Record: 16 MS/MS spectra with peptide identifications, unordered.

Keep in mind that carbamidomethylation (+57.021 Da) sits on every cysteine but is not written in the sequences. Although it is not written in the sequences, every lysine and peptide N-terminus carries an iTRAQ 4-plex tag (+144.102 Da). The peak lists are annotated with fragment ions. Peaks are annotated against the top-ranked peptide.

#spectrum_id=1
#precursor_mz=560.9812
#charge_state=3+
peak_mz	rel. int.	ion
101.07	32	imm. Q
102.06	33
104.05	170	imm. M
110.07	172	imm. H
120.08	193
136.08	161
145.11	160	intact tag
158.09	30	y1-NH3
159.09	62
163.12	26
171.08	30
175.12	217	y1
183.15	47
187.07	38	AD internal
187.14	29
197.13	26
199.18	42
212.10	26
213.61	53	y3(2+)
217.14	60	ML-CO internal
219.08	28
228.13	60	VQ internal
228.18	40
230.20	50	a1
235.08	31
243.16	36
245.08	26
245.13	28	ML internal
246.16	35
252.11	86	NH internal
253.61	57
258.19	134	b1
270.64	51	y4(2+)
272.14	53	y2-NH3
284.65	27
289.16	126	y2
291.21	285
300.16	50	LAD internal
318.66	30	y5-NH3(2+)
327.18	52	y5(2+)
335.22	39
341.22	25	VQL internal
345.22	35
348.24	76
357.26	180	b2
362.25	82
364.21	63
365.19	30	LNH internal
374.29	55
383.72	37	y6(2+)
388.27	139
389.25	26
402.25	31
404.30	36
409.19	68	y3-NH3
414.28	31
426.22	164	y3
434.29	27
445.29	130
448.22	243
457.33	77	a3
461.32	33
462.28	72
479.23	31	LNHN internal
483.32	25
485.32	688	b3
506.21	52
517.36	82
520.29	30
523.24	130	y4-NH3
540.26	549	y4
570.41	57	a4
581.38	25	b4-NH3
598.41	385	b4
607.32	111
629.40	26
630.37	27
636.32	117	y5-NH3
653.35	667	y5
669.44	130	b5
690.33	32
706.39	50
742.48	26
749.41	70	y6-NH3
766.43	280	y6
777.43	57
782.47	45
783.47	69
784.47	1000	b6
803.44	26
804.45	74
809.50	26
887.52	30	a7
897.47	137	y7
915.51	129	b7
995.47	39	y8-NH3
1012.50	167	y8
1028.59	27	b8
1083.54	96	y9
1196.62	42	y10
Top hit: LVQLADMLLNHNR, probability 0.99
Error: -2.7 ppm
Bond coverage: 12 of 12
Neutral mass: 1679.922 Da

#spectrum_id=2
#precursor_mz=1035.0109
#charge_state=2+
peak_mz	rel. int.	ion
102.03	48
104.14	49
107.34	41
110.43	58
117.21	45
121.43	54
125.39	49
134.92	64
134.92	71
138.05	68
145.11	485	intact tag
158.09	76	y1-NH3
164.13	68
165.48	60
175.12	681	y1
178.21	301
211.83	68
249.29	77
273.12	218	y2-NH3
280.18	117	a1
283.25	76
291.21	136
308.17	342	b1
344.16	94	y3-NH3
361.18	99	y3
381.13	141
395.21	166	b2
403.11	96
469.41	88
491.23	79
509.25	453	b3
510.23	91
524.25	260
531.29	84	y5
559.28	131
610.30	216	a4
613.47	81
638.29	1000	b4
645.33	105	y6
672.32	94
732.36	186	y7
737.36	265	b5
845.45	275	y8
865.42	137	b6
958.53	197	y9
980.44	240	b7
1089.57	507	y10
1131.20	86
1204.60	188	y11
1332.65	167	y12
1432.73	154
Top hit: YSNEVQDMILSNAVADR, probability 0.99
Error: +2.7 ppm
Bond coverage: 14 of 16
Neutral mass: 2068.007 Da

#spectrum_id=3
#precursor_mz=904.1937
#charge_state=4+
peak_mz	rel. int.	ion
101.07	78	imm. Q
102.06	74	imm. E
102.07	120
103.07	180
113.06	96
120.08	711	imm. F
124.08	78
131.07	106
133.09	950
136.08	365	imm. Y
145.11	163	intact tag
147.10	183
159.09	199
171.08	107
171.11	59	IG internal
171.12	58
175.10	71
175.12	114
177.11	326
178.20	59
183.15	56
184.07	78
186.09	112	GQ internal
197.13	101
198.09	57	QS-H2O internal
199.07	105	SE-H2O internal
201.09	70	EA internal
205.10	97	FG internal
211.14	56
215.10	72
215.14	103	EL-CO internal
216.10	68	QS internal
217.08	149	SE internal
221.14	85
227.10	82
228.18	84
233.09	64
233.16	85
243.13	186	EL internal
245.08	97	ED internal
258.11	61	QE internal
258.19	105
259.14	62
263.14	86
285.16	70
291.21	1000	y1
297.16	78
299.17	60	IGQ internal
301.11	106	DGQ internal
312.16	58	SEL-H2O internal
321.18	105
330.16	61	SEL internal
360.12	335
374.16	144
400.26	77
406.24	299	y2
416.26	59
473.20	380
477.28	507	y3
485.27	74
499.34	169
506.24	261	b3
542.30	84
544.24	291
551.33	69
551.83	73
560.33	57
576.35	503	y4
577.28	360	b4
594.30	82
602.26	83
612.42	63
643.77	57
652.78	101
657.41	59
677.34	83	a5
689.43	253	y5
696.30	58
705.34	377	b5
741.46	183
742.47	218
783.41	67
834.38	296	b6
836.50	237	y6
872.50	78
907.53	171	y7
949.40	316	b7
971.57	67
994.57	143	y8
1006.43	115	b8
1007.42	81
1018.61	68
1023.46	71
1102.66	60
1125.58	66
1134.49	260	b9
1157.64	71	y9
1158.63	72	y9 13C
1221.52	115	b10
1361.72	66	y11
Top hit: MTEAQEDGQSTSELIGQFGVGFYSAFLVADK, probability 0.99
Error: -2.2 ppm
Bond coverage: 18 of 30
Neutral mass: 3612.746 Da

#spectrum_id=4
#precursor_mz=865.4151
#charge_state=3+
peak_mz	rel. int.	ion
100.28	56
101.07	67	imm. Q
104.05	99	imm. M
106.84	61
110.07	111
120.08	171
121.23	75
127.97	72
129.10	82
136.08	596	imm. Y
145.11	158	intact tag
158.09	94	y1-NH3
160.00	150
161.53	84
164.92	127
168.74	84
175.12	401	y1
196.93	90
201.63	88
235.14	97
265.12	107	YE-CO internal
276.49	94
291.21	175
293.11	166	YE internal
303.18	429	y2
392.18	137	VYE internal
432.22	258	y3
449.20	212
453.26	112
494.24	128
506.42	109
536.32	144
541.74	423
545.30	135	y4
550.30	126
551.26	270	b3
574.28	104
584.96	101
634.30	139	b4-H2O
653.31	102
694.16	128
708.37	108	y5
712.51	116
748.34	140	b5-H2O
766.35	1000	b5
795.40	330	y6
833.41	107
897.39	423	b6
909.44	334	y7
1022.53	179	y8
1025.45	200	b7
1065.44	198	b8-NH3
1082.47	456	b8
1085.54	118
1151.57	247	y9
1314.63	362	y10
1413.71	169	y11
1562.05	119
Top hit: YQDTNMQGVVYELNSYIEQR, probability 0.99
Error: -0.2 ppm
Bond coverage: 16 of 19
Neutral mass: 2593.223 Da

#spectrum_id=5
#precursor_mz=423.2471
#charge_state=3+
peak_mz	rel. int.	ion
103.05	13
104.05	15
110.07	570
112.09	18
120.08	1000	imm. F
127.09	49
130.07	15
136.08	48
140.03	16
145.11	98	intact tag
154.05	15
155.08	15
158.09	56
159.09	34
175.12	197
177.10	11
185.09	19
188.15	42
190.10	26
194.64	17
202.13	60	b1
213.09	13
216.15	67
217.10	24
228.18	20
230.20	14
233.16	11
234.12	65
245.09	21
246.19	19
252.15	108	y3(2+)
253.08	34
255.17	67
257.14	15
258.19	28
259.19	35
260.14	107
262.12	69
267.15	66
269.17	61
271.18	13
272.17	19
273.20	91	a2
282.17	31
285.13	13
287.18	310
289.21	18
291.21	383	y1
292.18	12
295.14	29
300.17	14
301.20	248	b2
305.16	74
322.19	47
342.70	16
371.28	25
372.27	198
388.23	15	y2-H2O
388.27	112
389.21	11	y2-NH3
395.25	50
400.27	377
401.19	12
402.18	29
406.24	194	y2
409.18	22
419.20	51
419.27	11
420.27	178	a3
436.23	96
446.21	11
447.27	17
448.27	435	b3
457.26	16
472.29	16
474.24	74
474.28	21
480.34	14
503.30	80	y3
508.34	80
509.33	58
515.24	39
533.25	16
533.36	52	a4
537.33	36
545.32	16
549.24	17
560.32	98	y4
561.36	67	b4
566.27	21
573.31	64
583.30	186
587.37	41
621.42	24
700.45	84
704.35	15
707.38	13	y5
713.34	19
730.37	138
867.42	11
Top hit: GVFIFGPDK, probability 0.99
Error: -1.7 ppm
Bond coverage: 8 of 8
Neutral mass: 1266.719 Da

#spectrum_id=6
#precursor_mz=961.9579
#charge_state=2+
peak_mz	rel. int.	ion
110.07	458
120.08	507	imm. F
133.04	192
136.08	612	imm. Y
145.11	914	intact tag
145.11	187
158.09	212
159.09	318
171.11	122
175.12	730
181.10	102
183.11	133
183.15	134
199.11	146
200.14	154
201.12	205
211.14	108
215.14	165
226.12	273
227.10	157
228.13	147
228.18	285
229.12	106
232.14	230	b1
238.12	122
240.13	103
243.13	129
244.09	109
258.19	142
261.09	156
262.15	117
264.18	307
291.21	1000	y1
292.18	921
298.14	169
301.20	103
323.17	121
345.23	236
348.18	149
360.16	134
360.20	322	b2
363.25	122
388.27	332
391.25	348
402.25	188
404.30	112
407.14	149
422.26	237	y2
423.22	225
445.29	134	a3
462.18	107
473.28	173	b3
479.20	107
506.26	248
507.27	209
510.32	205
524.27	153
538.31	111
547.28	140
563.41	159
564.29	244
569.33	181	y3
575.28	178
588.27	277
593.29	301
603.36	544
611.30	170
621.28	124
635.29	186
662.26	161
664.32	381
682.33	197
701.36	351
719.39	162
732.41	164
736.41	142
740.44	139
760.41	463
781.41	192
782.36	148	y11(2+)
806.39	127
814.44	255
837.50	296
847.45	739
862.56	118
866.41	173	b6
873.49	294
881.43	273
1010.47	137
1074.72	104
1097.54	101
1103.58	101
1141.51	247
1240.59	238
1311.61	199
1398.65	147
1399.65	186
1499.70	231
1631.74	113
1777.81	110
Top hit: SQLYDDLMDEFMK, probability 0.99
Error: -1.7 ppm
Bond coverage: 7 of 12
Neutral mass: 1921.901 Da

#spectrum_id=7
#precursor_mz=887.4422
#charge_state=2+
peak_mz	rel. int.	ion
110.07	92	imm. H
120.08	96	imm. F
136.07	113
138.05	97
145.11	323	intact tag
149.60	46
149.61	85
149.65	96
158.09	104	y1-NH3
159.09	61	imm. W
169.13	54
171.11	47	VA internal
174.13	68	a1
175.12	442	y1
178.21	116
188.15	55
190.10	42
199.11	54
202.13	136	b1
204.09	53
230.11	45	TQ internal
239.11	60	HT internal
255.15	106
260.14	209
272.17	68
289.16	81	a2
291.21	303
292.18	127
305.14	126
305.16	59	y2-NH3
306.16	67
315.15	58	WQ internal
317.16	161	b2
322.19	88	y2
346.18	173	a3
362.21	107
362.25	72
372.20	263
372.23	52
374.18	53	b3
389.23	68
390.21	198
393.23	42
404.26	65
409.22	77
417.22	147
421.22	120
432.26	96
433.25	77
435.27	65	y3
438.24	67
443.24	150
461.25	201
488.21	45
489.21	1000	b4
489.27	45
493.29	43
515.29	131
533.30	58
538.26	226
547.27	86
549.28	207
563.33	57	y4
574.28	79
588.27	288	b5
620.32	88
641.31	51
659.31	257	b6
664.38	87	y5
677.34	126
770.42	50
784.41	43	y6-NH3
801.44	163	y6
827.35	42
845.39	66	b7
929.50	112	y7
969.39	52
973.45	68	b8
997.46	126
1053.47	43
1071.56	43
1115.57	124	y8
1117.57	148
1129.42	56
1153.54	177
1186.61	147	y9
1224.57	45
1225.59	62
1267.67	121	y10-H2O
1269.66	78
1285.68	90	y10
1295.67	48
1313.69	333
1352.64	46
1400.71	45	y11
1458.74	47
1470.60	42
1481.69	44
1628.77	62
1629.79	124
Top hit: GDGDVAWQHTQLFR, probability 0.99
Error: -1.0 ppm
Bond coverage: 13 of 13
Neutral mass: 1772.870 Da

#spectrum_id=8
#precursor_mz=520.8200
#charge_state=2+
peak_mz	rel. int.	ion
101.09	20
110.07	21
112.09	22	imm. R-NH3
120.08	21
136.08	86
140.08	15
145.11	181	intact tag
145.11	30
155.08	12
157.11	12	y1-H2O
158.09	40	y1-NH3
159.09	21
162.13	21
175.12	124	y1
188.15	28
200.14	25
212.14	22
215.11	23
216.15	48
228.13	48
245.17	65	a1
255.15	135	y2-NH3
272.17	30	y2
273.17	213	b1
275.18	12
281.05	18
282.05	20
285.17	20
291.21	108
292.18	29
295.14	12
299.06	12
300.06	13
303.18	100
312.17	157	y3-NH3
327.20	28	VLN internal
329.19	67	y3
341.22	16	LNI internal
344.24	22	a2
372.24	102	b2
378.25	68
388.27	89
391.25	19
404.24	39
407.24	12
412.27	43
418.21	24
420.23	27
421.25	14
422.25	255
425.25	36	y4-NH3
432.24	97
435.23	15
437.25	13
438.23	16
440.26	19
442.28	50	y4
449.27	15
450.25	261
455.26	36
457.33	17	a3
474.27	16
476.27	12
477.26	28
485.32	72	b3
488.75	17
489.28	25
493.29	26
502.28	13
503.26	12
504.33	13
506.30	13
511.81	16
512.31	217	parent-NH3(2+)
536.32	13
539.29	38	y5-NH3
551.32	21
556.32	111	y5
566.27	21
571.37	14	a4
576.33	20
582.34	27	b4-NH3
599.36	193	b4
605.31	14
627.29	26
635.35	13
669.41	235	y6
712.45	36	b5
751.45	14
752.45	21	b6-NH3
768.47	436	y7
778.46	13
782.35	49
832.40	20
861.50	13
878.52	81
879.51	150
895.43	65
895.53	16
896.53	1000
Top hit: QVLNIGPR, probability 0.99
Error: -0.5 ppm
Bond coverage: 7 of 7
Neutral mass: 1039.625 Da

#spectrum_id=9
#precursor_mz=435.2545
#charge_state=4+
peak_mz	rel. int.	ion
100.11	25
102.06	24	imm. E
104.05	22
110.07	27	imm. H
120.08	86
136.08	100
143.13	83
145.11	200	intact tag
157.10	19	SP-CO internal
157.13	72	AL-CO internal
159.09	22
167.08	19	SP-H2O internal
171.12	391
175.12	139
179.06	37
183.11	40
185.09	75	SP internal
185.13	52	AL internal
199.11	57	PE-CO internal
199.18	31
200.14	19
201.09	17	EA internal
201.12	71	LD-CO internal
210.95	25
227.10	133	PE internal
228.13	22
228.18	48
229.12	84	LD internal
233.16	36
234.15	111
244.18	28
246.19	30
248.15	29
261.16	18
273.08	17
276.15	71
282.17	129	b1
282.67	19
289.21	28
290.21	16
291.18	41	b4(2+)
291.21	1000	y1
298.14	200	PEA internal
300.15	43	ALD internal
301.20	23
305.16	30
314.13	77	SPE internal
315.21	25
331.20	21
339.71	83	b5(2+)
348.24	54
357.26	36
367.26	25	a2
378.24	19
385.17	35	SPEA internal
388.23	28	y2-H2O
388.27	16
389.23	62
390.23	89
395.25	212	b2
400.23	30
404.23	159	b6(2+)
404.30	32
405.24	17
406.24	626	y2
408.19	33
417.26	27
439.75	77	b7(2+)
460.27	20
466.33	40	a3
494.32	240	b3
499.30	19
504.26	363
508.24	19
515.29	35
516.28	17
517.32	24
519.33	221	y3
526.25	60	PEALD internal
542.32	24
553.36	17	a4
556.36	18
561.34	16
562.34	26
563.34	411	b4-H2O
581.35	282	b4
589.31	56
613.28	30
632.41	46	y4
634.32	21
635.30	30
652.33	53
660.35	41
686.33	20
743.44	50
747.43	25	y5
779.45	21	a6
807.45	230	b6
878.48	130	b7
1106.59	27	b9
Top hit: HLVSPEALDLLDK, probability 0.99
Error: -1.6 ppm
Bond coverage: 12 of 12
Neutral mass: 1736.989 Da

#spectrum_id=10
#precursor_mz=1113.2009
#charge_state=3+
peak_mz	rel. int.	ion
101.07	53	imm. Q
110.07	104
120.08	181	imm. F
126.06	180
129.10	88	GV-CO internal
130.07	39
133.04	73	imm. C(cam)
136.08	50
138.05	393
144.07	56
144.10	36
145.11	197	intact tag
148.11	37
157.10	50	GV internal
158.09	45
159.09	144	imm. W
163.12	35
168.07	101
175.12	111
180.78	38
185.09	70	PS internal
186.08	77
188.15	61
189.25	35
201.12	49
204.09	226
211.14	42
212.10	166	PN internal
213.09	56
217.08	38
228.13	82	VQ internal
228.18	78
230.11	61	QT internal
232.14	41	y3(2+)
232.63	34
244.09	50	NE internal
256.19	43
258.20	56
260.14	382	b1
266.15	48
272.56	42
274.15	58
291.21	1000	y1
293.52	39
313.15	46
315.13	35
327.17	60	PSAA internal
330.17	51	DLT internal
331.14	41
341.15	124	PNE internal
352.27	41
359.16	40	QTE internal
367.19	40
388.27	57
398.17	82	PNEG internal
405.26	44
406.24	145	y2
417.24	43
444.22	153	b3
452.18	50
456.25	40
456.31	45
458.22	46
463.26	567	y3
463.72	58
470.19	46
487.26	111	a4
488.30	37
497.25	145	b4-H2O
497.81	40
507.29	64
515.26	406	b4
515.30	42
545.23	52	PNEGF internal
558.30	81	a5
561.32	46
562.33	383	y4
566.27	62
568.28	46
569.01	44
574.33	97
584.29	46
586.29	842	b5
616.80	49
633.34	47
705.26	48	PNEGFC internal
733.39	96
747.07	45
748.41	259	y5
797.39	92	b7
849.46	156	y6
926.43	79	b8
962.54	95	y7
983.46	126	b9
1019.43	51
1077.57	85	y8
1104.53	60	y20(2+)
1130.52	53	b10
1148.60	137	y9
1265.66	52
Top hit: DPSAAPNEGFCSAGVQTEAGVADLTWVGDK, probability 0.99
Error: -0.1 ppm
Bond coverage: 17 of 29
Neutral mass: 3336.581 Da

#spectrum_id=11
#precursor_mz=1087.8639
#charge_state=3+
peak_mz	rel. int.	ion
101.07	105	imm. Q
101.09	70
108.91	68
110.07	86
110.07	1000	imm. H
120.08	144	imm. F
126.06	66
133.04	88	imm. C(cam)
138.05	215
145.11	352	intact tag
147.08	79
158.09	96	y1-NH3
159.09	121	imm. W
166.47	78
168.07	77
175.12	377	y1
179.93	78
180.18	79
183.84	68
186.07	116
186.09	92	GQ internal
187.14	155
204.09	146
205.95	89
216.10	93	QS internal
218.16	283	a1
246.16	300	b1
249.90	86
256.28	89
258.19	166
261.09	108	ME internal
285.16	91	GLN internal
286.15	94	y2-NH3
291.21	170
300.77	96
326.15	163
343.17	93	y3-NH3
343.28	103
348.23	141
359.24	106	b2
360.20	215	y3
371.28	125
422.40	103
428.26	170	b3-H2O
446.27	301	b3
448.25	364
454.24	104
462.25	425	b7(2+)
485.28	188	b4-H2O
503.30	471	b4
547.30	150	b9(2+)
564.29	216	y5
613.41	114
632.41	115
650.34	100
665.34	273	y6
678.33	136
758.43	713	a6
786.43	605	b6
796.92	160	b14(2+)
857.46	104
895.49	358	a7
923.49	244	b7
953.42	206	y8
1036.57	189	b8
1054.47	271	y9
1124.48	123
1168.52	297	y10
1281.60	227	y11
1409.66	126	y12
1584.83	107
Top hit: TLSGPWHIGLNQSGMEQLNTCQTGFGQR, probability 0.99
Error: +3.7 ppm
Bond coverage: 18 of 27
Neutral mass: 3260.570 Da

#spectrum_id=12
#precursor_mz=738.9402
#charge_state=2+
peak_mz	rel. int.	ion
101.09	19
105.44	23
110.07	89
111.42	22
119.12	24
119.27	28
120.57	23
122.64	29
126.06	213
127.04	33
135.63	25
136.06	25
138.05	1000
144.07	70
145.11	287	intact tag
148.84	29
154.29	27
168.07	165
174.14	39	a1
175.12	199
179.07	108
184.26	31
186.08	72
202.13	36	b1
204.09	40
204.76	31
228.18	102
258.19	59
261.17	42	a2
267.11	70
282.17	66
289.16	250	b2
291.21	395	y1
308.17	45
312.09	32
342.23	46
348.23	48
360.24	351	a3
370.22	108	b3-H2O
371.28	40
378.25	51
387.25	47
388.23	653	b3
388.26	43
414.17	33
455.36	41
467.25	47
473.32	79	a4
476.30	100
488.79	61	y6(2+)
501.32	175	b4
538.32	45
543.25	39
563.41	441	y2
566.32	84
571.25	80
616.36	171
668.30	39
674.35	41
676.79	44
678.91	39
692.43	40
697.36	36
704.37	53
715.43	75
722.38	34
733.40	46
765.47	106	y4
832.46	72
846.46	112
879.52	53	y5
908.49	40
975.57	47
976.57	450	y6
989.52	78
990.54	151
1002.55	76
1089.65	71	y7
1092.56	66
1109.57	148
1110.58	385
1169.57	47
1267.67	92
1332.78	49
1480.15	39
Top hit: GSVLPNSDKK, probability 0.99
Error: -1.0 ppm
Bond coverage: 8 of 9
Neutral mass: 1475.866 Da

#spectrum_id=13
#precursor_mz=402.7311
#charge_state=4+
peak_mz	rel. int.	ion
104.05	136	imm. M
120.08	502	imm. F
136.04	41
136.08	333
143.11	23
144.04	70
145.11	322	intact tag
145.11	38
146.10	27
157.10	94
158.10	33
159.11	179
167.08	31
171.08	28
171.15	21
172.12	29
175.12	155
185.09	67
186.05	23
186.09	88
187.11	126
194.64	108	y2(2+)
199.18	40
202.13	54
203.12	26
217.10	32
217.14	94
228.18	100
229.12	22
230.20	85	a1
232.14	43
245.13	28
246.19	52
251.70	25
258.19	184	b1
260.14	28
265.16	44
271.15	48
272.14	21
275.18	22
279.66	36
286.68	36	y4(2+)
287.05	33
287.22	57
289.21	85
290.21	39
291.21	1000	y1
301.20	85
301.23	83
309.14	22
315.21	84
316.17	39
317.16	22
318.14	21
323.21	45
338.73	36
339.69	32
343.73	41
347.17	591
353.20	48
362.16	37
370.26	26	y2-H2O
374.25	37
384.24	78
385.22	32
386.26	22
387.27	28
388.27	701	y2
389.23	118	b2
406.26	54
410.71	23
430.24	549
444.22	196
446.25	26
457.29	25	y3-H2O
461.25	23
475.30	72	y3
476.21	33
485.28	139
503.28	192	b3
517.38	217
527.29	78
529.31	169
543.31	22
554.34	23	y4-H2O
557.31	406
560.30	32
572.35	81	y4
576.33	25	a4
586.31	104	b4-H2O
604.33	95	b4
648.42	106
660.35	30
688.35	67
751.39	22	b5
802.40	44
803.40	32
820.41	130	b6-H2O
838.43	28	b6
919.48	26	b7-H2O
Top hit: IMNTFSVVPSPK, probability 0.99
Error: -2.7 ppm
Bond coverage: 10 of 11
Neutral mass: 1606.895 Da

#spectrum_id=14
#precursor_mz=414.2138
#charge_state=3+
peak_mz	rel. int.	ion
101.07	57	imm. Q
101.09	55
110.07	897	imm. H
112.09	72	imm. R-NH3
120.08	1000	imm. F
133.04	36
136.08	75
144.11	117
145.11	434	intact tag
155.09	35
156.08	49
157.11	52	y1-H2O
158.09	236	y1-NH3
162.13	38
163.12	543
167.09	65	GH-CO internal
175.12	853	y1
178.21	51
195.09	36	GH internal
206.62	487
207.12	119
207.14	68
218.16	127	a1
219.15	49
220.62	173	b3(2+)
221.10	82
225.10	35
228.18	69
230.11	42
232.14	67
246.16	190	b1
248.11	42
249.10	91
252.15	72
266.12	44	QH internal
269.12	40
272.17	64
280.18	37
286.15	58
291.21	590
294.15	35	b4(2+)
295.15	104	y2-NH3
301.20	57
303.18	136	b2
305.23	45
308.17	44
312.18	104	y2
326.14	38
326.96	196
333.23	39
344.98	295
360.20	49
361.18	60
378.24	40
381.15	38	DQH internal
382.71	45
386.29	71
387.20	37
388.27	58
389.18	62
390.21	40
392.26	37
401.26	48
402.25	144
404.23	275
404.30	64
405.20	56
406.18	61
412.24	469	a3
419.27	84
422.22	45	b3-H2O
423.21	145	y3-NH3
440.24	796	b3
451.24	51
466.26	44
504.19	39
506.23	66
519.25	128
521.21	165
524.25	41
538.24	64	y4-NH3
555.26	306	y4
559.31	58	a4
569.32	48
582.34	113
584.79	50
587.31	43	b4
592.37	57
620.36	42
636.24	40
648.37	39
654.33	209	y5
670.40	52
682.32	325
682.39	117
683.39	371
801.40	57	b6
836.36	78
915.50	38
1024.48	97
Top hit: TGHFVDQHR, probability 0.99
Error: -2.8 ppm
Bond coverage: 8 of 8
Neutral mass: 1239.620 Da

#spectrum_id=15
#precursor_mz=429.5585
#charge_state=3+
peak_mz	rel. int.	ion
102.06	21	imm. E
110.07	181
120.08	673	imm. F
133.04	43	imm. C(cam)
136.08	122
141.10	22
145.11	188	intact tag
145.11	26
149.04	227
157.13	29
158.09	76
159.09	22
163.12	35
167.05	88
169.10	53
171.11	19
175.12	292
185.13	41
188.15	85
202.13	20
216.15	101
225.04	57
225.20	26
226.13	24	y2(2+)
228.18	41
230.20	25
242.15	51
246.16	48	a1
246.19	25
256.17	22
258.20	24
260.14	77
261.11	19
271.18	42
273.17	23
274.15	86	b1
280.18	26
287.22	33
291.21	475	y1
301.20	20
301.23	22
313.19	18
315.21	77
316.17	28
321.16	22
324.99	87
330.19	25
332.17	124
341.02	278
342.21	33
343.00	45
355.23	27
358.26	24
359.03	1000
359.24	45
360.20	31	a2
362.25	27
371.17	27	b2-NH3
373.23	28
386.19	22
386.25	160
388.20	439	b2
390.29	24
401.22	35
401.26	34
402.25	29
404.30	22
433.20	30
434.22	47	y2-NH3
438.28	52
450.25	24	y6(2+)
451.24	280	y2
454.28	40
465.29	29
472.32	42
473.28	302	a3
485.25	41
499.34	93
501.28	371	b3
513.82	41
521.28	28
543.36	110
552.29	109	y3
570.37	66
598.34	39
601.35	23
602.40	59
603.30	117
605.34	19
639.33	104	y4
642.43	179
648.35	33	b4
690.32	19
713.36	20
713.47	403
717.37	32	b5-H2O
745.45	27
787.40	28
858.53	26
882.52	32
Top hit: ENLFSTCK, probability 0.99
Error: -3.4 ppm
Bond coverage: 7 of 7
Neutral mass: 1285.654 Da

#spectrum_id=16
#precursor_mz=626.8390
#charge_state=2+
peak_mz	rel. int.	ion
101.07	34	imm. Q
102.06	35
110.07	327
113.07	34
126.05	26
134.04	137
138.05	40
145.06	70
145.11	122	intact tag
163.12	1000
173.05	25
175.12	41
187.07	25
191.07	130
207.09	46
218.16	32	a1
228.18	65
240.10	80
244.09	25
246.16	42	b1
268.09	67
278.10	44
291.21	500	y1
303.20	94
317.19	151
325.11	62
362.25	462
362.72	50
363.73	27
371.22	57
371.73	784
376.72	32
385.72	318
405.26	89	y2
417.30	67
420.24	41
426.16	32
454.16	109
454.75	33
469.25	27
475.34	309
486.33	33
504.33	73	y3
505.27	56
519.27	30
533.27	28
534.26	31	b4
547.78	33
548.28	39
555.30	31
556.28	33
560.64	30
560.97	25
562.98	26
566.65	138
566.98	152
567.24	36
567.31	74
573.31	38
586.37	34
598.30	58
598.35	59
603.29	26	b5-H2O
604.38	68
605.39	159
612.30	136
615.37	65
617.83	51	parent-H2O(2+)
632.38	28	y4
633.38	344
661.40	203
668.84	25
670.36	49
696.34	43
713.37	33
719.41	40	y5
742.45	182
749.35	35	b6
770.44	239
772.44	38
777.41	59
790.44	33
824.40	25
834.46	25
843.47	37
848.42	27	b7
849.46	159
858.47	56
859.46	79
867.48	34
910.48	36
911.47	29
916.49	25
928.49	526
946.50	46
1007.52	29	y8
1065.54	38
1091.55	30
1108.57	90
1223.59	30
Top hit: TSSNSQVNK, probability 0.90
Error: -2.2 ppm
Bond coverage: 6 of 8
Neutral mass: 1251.663 Da

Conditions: Organism of origin: Mus musculus. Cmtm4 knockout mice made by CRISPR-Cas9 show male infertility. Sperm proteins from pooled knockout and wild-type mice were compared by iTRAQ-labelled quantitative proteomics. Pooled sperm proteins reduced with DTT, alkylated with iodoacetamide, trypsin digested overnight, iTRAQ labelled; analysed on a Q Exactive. Experimental condition: material: sperm; itraq mix: Cmtm4 knockout and wild type. The peptides come from proteins digested with trypsin. Recorded on Q Exactive.